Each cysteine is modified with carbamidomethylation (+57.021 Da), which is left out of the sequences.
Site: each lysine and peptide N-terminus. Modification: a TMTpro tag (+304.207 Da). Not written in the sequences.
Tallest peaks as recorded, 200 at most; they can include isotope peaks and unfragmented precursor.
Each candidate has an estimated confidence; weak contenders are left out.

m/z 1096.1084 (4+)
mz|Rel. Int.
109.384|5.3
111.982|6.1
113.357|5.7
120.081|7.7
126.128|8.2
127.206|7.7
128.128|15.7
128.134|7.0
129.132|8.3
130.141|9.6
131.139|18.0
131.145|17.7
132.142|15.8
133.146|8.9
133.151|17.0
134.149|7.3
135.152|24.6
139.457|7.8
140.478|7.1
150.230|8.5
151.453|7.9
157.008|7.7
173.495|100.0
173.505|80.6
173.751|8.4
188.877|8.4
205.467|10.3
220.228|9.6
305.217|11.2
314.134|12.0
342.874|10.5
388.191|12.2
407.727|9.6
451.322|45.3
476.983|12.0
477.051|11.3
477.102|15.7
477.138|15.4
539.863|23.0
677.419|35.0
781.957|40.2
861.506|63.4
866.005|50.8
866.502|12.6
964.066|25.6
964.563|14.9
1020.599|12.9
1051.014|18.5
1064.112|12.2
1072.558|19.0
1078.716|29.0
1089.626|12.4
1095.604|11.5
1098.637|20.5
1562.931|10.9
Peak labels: 120.081 Imm-F, 126.128 reporter ion, 128.128 reporter ion, 128.134 reporter ion, 129.132 reporter ion, 130.141 reporter ion, 131.139 reporter ion, 131.145 reporter ion, 132.142 reporter ion, 133.146 reporter ion, 133.151 reporter ion, 134.149 reporter ion, 135.152 reporter ion, 305.217 whole tag, 314.134 int PTD, 451.322 y1, 539.863 b4++, 677.419 y3, 781.957 b9++, 861.506 y5, 866.005 b11++, 866.502 b11++ 13C, 964.066 b13++, 964.563 b13++ 13C, 1020.599 b14++, 1078.716 b4, 1098.637 b16-H2O++
Best candidate: KILDPNSGEPAPVLSSPTPTDLSTFLSFPSPEK [fairly high]
PTMs: only the fixed ones | Elemental formula: C181[13C]21H321N39[15N]6O61 | Source protein: Ran GTPase-activating protein 1 (Rangap1, P46061) | Protein's organism: Mus musculus

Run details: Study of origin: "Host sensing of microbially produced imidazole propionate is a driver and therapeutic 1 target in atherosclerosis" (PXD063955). Origin (species): Mus musculus. Proteins were proteolysed with trypsin. Instrument used: Orbitrap Fusion. Fragmentation used: HCD.